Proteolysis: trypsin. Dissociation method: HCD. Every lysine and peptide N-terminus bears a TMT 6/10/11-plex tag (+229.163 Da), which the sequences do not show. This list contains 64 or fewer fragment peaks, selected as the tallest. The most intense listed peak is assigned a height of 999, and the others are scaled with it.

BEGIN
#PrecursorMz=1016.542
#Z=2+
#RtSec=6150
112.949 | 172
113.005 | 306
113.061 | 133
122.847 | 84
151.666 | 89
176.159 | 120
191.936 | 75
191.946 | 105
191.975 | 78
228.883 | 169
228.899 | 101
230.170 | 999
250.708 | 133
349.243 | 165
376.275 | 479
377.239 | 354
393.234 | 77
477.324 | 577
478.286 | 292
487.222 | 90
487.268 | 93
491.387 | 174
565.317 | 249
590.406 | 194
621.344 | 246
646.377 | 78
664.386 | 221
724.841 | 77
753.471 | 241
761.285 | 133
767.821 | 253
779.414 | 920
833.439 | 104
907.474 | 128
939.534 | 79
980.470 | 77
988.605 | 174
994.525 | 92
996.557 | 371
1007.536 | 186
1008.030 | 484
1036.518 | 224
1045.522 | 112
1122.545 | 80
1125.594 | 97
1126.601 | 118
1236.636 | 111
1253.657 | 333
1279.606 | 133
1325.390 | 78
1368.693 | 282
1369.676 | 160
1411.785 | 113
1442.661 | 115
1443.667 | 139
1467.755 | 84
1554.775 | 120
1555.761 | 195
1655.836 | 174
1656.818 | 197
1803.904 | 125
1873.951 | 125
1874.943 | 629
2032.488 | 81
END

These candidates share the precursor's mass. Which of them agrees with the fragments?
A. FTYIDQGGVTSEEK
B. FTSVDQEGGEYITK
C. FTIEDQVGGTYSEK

B, that is, FTSVDQEGGEYITK.

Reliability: near certain, 99%
Labelled peaks: 230.17: whole tag, 349.24: a1, 376.28: y1, 377.24: b1, 477.32: y2, 478.29: b2, 565.32: b3, 590.41: y3, 646.38: b4-H2O, 664.39: b4, 753.47: y4, 779.41: b5, 907.47: b6, 939.53: y6, 996.56: y7, 1007.54: parent-H2O 2+, 1008.03: parent-NH3 2+, 1036.52: b7, 1125.59: y8, 1126.60: y8 M+1, 1236.64: y9-NH3, 1253.66: y9, 1279.61: b10, 1368.69: y10, 1442.66: b11, 1443.67: b11 M+1, 1467.76: y11, 1554.78: y12, 1555.76: b12, 1655.84: y13